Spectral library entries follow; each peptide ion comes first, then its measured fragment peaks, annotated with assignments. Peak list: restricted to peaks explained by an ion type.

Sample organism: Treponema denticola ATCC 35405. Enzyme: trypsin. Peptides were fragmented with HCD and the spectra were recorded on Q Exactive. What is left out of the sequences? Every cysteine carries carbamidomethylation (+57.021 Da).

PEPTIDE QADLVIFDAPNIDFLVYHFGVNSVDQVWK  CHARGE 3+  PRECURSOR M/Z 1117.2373
• 120.081/28 <immonium F>
• 129.102/13 <y1-H2O>
• 130.086/11 <y1-NH3>
• 147.113/17 <y1>
• 159.092/23 <immonium W>
• 172.108/19 <a2>
• 183.077/23 <b2-NH3>
• 200.103/40 <b2>
• 297.120/56 <b3-H2O>
• 298.102/33 <b3-NH3>
• 300.155/38 <internal-ADL>
• 315.130/100 <b3>
• 316.166/12 <y2-NH3>
• 325.187/31 <internal-PNI>
• 328.187/24 <internal-DLV>
• 333.192/69 <y2>
• 334.139/10 <internal-FDA>
• 343.162/14 <internal-NID>
• 376.187/33 <internal-IFD>
• 399.224/27 <internal-ADLV>
• 400.222/24 <a4>
• 410.203/42 <b4-H2O>
• 411.187/56 <b4-NH3>
• 428.214/62 <b4>
• 432.262/14 <y3>
• 440.214/56 <internal-PNID>
• 475.258/9 <internal-VIFD>
• 499.290/19 <a5>
• 509.271/24 <b5-H2O>
• 510.258/31 <b5-NH3>
• 527.283/33 <b5>
• 543.295/14 <y4-NH3>
• 560.320/20 <y4>
• 587.283/16 <internal-PNIDF>
• 658.320/12 <y5-NH3>
• 675.348/19 <y5>
• 700.370/12 <internal-PNIDFL>
• 774.419/10 <y6>
• 975.492/12 <y8>
• 1131.580/20 <y10>
• 1278.647/20 <y11>
• 1415.710/20 <y12>
• 1578.773/21 <y13>
• 1677.840/9 <y14>
How sure: firm, 99%

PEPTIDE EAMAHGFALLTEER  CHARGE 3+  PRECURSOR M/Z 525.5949
• 120.081/82 <immonium F>
• 158.093/21 <y1-NH3>
• 173.093/13 <a2>
• 175.119/79 <y1>
• 183.077/7 <b2-H2O>
• 187.145/9 <internal-LT-CO>
• 195.089/13 <internal-HG>
• 197.129/7 <internal-LT-H2O>
• 201.087/6 <b2>
• 203.102/9 <internal-TE-CO>
• 213.086/6 <internal-TE-H2O>
• 215.139/8 <internal-LT>
• 231.097/14 <internal-TE>
• 258.623/7 <y4-H2O 2+>
• 266.123/9 <internal-AHG>
• 287.134/15 <y2-NH3>
• 304.162/69 <y2>
• 314.117/10 <b3-H2O>
• 342.159/6 <internal-HGF>
• 413.194/16 <internal-AHGF>
• 415.194/6 <y3-H2O>
• 433.205/28 <y3>
• 516.236/7 <y4-H2O>
• 517.227/8 <y4-NH3>
• 522.211/28 <b5-H2O>
• 534.253/100 <y4>
• 579.235/45 <b6-H2O>
• 597.241/7 <b6>
• 629.325/11 <y5-H2O>
• 647.336/58 <y5>
• 726.305/52 <b7-H2O>
• 744.309/11 <b7>
• 760.420/12 <y6>
• 797.340/51 <b8-H2O>
• 815.352/14 <b8>
• 831.455/7 <y7>
• 910.423/7 <b9-H2O>
• 1035.546/11 <y9>
How sure: firm, 99%

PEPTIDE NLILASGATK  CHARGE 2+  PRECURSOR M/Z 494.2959
• 129.102/70 <y1-H2O>
• 130.086/18 <y1-NH3>
• 147.113/27 <y1>
• 157.134/3 <internal-LA-CO>
• 173.092/3 <internal-AT>
• 185.128/3 <internal-LA>
• 199.181/11 <internal-LI-CO>
• 200.140/100 <a2>
• 211.107/2 <b2-NH3>
• 216.098/7 <internal-ASG>
• 227.176/7 <internal-LI>
• 228.135/32 <b2>
• 230.115/6 <internal-GAT>
• 230.150/5 <y2-H2O>
• 248.161/20 <y2>
• 287.136/6 <internal-ASGA>
• 301.187/2 <y3-H2O>
• 317.146/3 <internal-SGAT>
• 319.198/6 <y3>
• 323.209/3 <b3-H2O>
• 324.193/3 <y7 2+>
• 329.183/5 <internal-LASG>
• 341.219/12 <b3>
• 376.220/10 <y4>
• 445.241/4 <y5-H2O>
• 463.251/21 <y5>
• 516.277/3 <y6-H2O>
• 534.289/23 <y6>
• 629.363/5 <y7-H2O>
• 647.374/26 <y7>
• 760.457/15 <y8>
How sure: firm, 99%

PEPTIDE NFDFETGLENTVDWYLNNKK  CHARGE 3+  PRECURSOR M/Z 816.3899
• 120.081/100 <immonium F>
• 129.102/33 <y1-H2O>
• 130.086/7 <y1-NH3>
• 136.076/27 <immonium Y>
• 147.113/10 <y1>
• 159.092/12 <immonium W>
• 234.124/63 <a2>
• 245.093/24 <b2-NH3>
• 262.119/26 <b2>
• 272.162/5 <internal-TGL>
• 275.208/5 <y2>
• 297.157/5 <internal-NTV-H2O>
• 300.157/5 <internal-GLE>
• 315.168/5 <internal-NTV>
• 339.167/36 <internal-LEN-H2O>
• 357.178/20 <internal-LEN>
• 360.117/6 <b3-NH3>
• 372.225/6 <y3-NH3>
• 377.146/15 <b3>
• 389.251/20 <y3>
• 392.144/4 <internal-DFE>
• 465.175/5 <internal-DWY>
• 486.269/8 <y4-NH3>
• 503.296/16 <y4>
• 599.358/8 <y5-NH3>
• 616.380/36 <y5>
• 779.445/12 <y6>
• 965.523/13 <y7>
• 1080.549/13 <y8>
• 1179.616/5 <y9>
• 1280.671/5 <y10>
• 1394.702/4 <y11>
How sure: firm, 99%

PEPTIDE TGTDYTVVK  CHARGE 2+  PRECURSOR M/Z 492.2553
• 129.102/100 <y1-H2O>
• 130.086/38 <y1-NH3>
• 131.082/22 <a2>
• 136.076/72 <immonium Y>
• 141.066/5 <b2-H2O>
• 147.113/48 <y1>
• 159.077/29 <b2>
• 215.139/6 <y4-NH3 2+>
• 228.171/2 <y2-H2O>
• 246.182/19 <y2>
• 260.124/2 <b3>
• 345.252/9 <y3>
• 346.177/11 <internal-YTV-H2O>
• 357.140/2 <b4-H2O>
• 362.136/16 <internal-TDY-H2O>
• 364.188/3 <internal-YTV>
• 380.146/9 <internal-TDY>
• 432.728/8 <y8-H2O 2+>
• 446.296/11 <y4>
• 481.191/2 <internal-TDYT>
• 520.204/7 <b5-H2O>
• 538.215/2 <b5>
• 609.361/12 <y5>
• 621.257/2 <b6-H2O>
• 724.389/11 <y6>
How sure: firm, 99%